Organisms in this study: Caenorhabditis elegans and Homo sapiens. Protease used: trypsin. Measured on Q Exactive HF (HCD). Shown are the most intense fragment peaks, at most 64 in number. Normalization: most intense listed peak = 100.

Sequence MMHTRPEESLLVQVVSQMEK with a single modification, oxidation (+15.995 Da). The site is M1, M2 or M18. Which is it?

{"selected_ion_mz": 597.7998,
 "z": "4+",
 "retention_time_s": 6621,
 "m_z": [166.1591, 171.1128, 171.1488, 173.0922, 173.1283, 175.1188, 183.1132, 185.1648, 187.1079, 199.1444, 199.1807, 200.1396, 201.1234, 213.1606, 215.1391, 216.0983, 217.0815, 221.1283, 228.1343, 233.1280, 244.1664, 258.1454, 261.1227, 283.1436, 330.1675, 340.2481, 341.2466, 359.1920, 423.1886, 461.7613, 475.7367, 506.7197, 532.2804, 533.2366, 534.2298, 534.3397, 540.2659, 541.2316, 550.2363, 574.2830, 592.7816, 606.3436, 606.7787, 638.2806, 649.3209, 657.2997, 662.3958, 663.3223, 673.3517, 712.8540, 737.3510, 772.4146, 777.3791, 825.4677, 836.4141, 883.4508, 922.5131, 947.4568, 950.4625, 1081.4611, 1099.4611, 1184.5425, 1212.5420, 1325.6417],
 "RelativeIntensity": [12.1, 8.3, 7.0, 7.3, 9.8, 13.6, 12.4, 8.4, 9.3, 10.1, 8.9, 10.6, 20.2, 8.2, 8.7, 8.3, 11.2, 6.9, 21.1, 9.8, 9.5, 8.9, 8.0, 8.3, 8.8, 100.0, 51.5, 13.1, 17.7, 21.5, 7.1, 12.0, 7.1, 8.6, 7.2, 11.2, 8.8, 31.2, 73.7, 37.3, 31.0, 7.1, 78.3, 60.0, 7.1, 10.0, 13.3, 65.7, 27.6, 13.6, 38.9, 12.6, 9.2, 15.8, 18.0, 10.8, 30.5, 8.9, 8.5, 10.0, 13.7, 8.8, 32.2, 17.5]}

The ion evidence from b9++ at 550.2363, b10++ at 606.7787 and b11++ at 663.3223 matches a modified M18 and not a modification on M2. The site that agrees with b9++ at 550.2363, b10++ at 606.7787 and b11++ at 663.3223 is M18 and not M1. Position of the modification: M18. Written out: MMHTRPEESLLVQVVSQM[+15.9949]EK.

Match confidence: very strong, 99%
Peak identities:
y3	423.1886
y5	638.2806
y6	737.3510
y7	836.4141
y9++	532.2804
b5	657.2997
b8++	506.7197
b9	1099.4611
b9++	550.2363
b10	1212.5420
b10++	606.7787
b11	1325.6417
b11++	663.3223
b12++	712.8540
y2-H2O	258.1454
y3-CH4SO	359.1920
y4-H2O	533.2366
y4-NH3	534.2298
y5-CH4SO	574.2830
y6-CH4SO	673.3517
y7-CH4SO	772.4146
y8-NH3	947.4568
b9-H2O	1081.4611
b9-H2O++	541.2316
int(VV-CO)	171.1488
int(SL-CO)	173.1283
int(SL-H2O)	183.1132
int(LV-CO)	185.1648
int(VS)	187.1079
int(VV)	199.1444
int(VQ-CO)	200.1396
int(SL)	201.1234
int(LV)	213.1606
int(SQ)	216.0983
int(ES)	217.0815
int(VQ)	228.1343
int(ESL)	330.1675